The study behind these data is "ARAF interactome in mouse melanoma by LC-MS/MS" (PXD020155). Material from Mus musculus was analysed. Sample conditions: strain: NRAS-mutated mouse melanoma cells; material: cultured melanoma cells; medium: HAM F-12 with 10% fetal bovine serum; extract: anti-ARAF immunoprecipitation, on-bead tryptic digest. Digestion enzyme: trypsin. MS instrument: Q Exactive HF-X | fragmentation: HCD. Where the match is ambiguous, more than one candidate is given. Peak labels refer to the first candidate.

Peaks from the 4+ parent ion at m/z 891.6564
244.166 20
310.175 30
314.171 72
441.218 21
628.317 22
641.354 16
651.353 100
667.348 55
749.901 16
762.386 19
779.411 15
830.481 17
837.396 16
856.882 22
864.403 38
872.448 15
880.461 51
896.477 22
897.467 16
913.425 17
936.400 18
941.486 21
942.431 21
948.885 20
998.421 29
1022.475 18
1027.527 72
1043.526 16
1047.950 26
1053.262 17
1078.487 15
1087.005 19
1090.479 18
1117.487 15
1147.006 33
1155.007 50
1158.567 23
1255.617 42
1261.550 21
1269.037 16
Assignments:
310.175  y2 +YK
441.218  y3 +M
651.353  y5 +PL
779.411  y6 +Q
880.461  y7 +T
1027.527  y8 +F
1158.567  y9 +M
1255.617  y10 +P
628.317  y10++
837.396  y20+++
314.171  b3 +DVV
641.354  b6 +VDL
1090.479  b18++
1155.007  b19++ +E
1269.037  b21++ +PM
762.386  y6-NH3
936.400  y15-H2O++
Best candidate: DVVVDLVC[Trioxidation]YRRNGHNEM[Oxidation]DEPMFTQPLMYK
Certainty: 0.30
Observed mass: 3562.596 Da